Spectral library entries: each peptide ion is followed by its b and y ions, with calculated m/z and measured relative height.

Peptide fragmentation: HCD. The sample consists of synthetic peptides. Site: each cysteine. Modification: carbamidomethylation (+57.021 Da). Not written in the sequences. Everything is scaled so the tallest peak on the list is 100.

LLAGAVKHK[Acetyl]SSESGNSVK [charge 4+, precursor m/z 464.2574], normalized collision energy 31
543.28;100 y16(3+)
778.90;95 y15(2+)
591.31;94 y6
147.11;74 y1
814.42;60 y16(2+)
504.28;43 y5
665.34;43 y12(2+)
807.38;40 y8
227.18;39 b2
519.61;39 y15(3+)
894.42;31 y9
750.39;28 y14(2+)
714.88;25 y13(2+)
720.35;23 y7
601.29;14 y11(2+)
447.26;12 y4
1201.58;12 y11
580.98;11 y17(3+)
1064.52;11 y10
532.76;10 y10(2+)
246.18;7 y2

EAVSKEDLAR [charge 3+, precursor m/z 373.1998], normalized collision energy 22
409.72;100 y7(2+)
459.26;33 y8(2+)
603.31;18 y5
366.21;16 y6(2+)
246.16;13 y2
359.24;8 y3
474.27;8 y4
494.77;5 y9(2+)
175.12;3 y1
201.09;2 b2
731.40;1 y6
818.44;1 y7

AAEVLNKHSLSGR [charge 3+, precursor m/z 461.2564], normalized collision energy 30
656.35;100 y6
620.34;89 y11(2+)
555.82;82 y10(2+)
506.29;73 y9(2+)
143.08;51 b2
449.75;46 y8(2+)
655.86;45 y12(2+)
519.29;43 y5
898.49;21 y8
272.12;19 b3
319.17;16 y3
432.26;14 y4
328.68;13 y6(2+)
175.12;9 y1
232.14;8 y2
1011.57;8 y9
371.19;2 b4
392.72;2 y7(2+)

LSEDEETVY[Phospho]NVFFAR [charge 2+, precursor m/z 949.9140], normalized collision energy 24
996.43;100 y7
1196.55;75 y9
540.29;44 y4
393.22;39 y3
1095.50;33 y8
703.28;24 b6
1325.59;24 y10
574.24;22 b5
246.16;15 y2
445.19;15 b4
753.40;14 y6
804.33;13 b7
175.12;11 y1

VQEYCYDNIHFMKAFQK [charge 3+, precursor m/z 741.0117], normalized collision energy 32
228.13;100 b2
997.45;50 y15(2+)
1036.54;45 y8
932.93;43 y14(2+)
851.40;40 y13(2+)
899.48;35 y7
771.38;33 y12(2+)
357.18;30 b3
493.28;26 y4
752.41;23 y6
422.24;20 y3
632.34;17 y10(2+)
689.85;16 y11(2+)
275.17;15 y2
147.11;13 y1
518.77;12 y8(2+)
621.37;12 y5
1263.67;7 y10
1149.62;6 y9
1378.69;3 y11
1541.76;2 y12

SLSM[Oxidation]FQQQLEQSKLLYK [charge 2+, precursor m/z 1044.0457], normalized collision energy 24
310.18;100 y2
943.99;89 y15(2+)
423.26;46 y3
1008.57;46 y8
1377.77;43 y11
900.47;41 y14(2+)
879.53;39 y7
1249.72;37 y10
1000.53;36 y16(2+)
1777.92;36 b15
751.47;35 y6
1121.66;34 y9
536.34;29 y4
966.43;22 b8
1505.83;22 y12
147.11;21 y1
1664.83;21 b14
970.99;20 b16(2+)
1079.52;17 b9
826.95;16 y13(2+)
582.26;15 b5
838.38;14 b7
710.32;13 b6
832.92;12 b14(2+)
889.46;11 b15(2+)
1208.56;11 b10
1551.75;11 b13
435.19;9 b4

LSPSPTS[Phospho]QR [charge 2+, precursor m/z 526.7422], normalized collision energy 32
426.68;100 y7(2+)
668.28;78 y5
334.64;59 y5(2+)
852.36;36 y7
201.12;30 b2
755.31;20 y6
303.18;19 y2
470.20;12 y8(2+)
175.12;9 y1
378.16;7 y6(2+)
571.22;4 y4
939.39;4 y8
385.21;2 b4

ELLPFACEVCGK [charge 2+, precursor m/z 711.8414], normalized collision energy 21
534.24;100 y9(2+)
1067.46;69 y9
590.78;28 y10(2+)
243.13;27 b2
356.22;17 b3
823.34;7 y7
752.31;6 y6
671.38;4 b6
1180.55;4 y10
364.16;3 y3
970.41;3 y8
204.13;2 y2

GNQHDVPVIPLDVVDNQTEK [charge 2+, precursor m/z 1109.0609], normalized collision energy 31
651.28;100 b6
552.22;67 b5
1566.84;63 y14
1257.63;61 y11
960.49;28 b9
619.30;20 y5
847.41;17 b8
734.33;15 y6
932.47;15 y8
437.19;13 b4
833.40;10 y7
1370.72;10 y12
1665.91;7 y15
377.20;6 y3
748.34;6 b7
1047.50;6 y9
1469.78;4 y13
147.11;3 y1
959.50;3 y17(2+)
1780.93;3 y16
276.16;2 y2
300.13;2 b3
505.26;2 y4
629.32;2 y11(2+)
1080.55;2 y19(2+)
1160.58;2 y10
1170.63;2 b11
1285.65;2 b12
1483.79;2 b14
1598.82;2 b15
172.07;1 b2
1384.72;1 b13

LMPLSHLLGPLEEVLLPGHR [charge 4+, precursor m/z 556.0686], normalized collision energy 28
466.25;100 y4
692.42;30 y6
579.34;29 y5
659.71;25 y18(3+)
233.63;19 y4(2+)
245.13;17 b2
791.49;8 y7
290.17;6 y5(2+)
715.89;6 b13(2+)
658.87;5 y12(2+)
920.53;5 y8
630.36;4 y11(2+)
175.12;3 y1
369.20;3 y3
530.30;3 b10(2+)
715.41;3 y13(2+)
346.71;2 y6(2+)
396.25;2 y7(2+)
460.77;2 y8(2+)
525.29;2 y9(2+)
589.67;2 y16(3+)
651.37;2 b12(2+)
703.39;2 y19(3+)
765.42;2 b14(2+)
884.00;2 y16(2+)
1049.57;2 y9

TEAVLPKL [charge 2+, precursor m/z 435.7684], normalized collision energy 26
357.25;100 y3
640.44;96 y6
231.10;83 b2
470.33;33 y4
302.13;30 b3
569.40;20 y5
260.20;9 y2
401.20;9 b4
769.48;9 y7
514.29;3 b5
132.10;2 y1

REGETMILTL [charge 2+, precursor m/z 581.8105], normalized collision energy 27
817.39;100 b7
930.47;98 b8
233.15;65 y2
704.30;50 b6
516.26;36 b9(2+)
132.10;26 y1
409.20;18 b7(2+)
346.23;9 y3
1031.52;9 b9

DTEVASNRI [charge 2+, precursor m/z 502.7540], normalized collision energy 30
560.32;100 y5
132.10;58 y1
659.38;58 y6
489.28;35 y4
346.12;31 b3
788.43;31 y7
217.08;20 b2
445.19;7 b4
280.66;5 y5(2+)
402.25;5 y3

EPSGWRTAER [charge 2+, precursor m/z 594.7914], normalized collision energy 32
530.27;100 y9(2+)
175.12;18 y1
1014.46;8 b9
476.25;5 y4
481.74;3 y8(2+)
885.42;3 b8
375.20;2 y3
438.23;1 y7(2+)